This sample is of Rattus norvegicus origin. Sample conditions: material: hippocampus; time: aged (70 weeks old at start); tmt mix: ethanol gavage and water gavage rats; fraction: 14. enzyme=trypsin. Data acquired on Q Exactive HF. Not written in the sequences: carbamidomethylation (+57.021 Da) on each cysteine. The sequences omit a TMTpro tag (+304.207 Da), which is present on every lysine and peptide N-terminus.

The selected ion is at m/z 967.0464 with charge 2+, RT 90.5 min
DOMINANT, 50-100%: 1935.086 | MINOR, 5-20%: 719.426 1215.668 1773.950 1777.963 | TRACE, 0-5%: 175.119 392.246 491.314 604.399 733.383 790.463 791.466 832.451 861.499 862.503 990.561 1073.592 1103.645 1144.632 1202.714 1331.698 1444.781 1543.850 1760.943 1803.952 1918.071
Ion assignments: 175.12 (y1); 392.25 (b1); 491.31 (b2); 604.40 (b3); 719.43 (b4); 790.46 (b5); 861.50 (b6); 862.50 (b6 isotope)
Likeliest peptide: SVLDAAQIVGLNCLR
Estimated probability: 90%
Theoretical neutral mass: 1932.0787 Da
Mass error: -0.2 ppm
Backbone bonds with an ion: 7 of 14
Source protein: Heat shock protein 105 kDa (Hsph1, Q66HA8)
Residues: 155-169
Precursor neutral mass: 1932.078 Da